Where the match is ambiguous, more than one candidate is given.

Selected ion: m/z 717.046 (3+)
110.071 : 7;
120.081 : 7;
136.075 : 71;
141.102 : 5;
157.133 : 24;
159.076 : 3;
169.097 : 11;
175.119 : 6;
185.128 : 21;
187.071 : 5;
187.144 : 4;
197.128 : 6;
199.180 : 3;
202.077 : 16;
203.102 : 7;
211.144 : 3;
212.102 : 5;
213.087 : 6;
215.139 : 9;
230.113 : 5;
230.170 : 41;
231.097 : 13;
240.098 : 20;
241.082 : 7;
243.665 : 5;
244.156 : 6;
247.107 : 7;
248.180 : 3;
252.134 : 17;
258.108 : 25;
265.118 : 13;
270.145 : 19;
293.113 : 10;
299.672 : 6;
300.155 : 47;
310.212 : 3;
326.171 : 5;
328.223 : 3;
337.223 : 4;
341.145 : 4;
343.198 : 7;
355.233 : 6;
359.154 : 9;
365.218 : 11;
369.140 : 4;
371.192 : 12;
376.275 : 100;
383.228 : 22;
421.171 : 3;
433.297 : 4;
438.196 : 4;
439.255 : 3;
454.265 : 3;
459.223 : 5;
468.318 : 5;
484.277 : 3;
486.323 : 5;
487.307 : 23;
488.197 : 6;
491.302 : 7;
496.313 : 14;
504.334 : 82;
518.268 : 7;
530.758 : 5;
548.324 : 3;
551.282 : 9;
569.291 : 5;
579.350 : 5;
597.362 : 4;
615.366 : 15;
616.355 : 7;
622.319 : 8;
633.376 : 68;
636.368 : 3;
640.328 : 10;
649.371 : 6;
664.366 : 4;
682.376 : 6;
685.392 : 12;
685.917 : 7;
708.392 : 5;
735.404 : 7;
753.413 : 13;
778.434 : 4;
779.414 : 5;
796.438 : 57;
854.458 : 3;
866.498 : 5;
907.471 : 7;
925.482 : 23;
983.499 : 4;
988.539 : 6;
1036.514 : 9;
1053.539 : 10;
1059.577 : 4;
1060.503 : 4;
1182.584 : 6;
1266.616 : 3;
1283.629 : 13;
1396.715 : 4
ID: LADAPATLITEQEYEQK(tmt)
Reliability: secure, 98%
Modifications: a TMT 6/10/11-plex tag on K17 | Elemental formula: C92[13C]4H154N21[15N]O33 | Theoretical neutral mass: 2148.1153 Da | Cleavages seen: 13 of 16 | Protein match: Uncharacterized protein (EU348_11330, A0A411DTV8) | Measured neutral mass: 2148.116 Da
Fragment assignments: 376.275 (y_1+), 504.334 (y_2+), 136.075 (imm. Y), 633.376 (y_3+), 796.438 (y_4+), 300.155 (b_3+), 230.170 (tag ion), 258.108 (internal EQ), 157.133 (a_2+), 925.482 (y_5+), 487.307 (y_2-NH3+), 383.228 (internal PATL), 185.128 (b_2+), 240.098 (internal EQ-H2O), 270.145 (internal PAT), 252.134 (internal PAT-H2O), 615.366 (y_3-H2O+), 496.313 (internal PATLI), 231.097 (internal TE), 265.118 (internal EY-CO), 753.413 (b_8+), 1283.629 (y_8+), 371.192 (b_4+), 169.097 (internal AP), 293.113 (internal EY), 1053.539 (y_6+), 640.328 (b_7+), 215.139 (internal TL), 359.154 (internal TEQ), 1036.514 (y_6-NH3+), 622.319 (b_7-H2O+), 616.355 (y_3-NH3+), 203.102 (internal TE-CO), 735.404 (b_8-H2O+), 343.198 (a_4+), 907.471 (y_5-H2O+), 518.268 (y_6-H2O++), 488.197 (internal TEQE), 213.087 (internal TE-H2O), 1182.584 (y_7+), 197.128 (internal TL-H2O), 244.156 (y_2-NH3++), 486.323 (y_2-H2O+), 866.498 (b_9+), 141.102 (internal AP-CO), 779.414 (y_4-NH3+), 187.071 (internal AD), 230.113 (internal EQ-CO), 187.144 (internal TL-CO), 1396.715 (y_9+), 778.434 (y_4-H2O+), 341.145 (internal TEQ-H2O), 597.362 (internal PATLIT), 310.212 (internal TLI-H2O), 328.223 (internal TLI), 159.076 (internal AD-CO), 421.171 (internal QEY)

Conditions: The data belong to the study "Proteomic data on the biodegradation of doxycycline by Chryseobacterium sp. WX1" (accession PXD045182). Source species: Chryseobacterium sp. P567. The sample: strain: WX1; material: cells; time: 24 h; medium: doxycycline degradation medium. The digesting enzyme was trypsin. The peptide ions were fragmented by HCD; the mass spectrometer was Orbitrap Exploris 480.